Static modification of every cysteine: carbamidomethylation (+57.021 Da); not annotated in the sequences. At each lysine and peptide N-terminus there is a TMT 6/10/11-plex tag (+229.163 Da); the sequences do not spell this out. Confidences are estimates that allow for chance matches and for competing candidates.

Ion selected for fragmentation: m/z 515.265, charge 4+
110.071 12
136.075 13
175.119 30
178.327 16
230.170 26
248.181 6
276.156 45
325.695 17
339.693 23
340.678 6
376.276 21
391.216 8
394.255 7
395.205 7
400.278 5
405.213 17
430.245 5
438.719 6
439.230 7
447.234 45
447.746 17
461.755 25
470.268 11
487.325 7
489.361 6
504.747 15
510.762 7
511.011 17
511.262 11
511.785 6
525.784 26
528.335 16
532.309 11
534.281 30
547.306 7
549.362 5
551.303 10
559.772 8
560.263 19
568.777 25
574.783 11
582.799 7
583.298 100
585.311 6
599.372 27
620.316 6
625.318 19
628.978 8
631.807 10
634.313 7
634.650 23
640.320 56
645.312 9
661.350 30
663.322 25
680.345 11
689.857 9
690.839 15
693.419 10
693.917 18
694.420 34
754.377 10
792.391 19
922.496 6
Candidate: RYEMLQDNVEGYRR, 0.99
Mods: only the fixed ones; Chemical formula: C85[13C]4H141N26[15N]O27S; Theoretical neutral mass: 2057.0315 Da; Explained intensity: 68%; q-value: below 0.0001; Protein match: Nucleoprotein TPR (TPR, P12270); Location: 724-737; Protein's organism: Homo sapiens; Measured neutral mass: 2057.031 Da
Peaks accounted for: 583.298 = b7(2+) | 640.320 = b8(2+) | 447.234 = y7(2+) | 276.156 = y4(2+) | 534.281 = y4-NH3 | 661.350 = b3-NH3 | 175.119 = y1 | 525.784 = b6(2+) | 230.170 = cleaved tag | 461.755 = b5(2+) | 663.322 = y5-NH3 | 568.777 = y9(2+) | 339.693 = b3(2+) | 792.391 = b4-NH3 | 625.318 = y10(2+) | 560.263 = y9-NH3(2+) | 511.011 = p-NH3(4+) | 405.213 = b4(2+) | 504.747 = y8(2+) | 690.839 = y11(2+) | 136.075 = immonium Y | 680.345 = y5 | 532.309 = b2-NH3 | 574.783 = b7-NH3(2+) | 511.262 = p-NH3(4+) isotope | 551.303 = y4 | 631.807 = b8-NH3(2+) | 754.377 = b10(2+) | 689.857 = b9(2+) | 559.772 = y9-H2O(2+) | 510.762 = p-H2O(4+) | 438.719 = y7-NH3(2+) | 922.496 = b5 | 340.678 = y5(2+)

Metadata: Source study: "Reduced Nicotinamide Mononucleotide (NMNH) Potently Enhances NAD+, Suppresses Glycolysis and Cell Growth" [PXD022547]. The sample material stems from Homo sapiens. Sample details: material: cultured cells. The sample was digested using trypsin. These are HCD spectra acquired on Orbitrap Fusion Lumos.